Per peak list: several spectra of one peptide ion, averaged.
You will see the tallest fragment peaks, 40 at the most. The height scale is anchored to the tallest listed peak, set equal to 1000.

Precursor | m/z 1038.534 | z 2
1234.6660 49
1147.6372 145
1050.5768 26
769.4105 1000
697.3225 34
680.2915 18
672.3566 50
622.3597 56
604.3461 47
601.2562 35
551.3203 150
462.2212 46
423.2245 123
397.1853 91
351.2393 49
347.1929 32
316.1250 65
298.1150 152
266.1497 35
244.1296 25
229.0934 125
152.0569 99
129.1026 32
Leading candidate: NNSVADLQSPPAIPPIDKAE, probability 99%
Molecular formula: C90H146N24O32; Cleavages seen: 10 of 19
Ions assigned: b2 = 229.0934 | DK internal = 244.1296 | PPA internal = 266.1497 | b3-H2O = 298.1150 | b3 = 316.1250 | y3 = 347.1929 | b4-H2O = 397.1853 | PPID internal = 423.2245 | y4 = 462.2212 | PPIDK internal = 551.3203 | b6 = 601.2562 | PPIDKA internal = 622.3597 | y6 = 672.3566 | b7-NH3 = 697.3225 | y7 = 769.4105 | y10 = 1050.5768 | y11 = 1147.6372 | y12 = 1234.6660

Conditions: This one is from Escherichia coli. Fragmentation | HCD.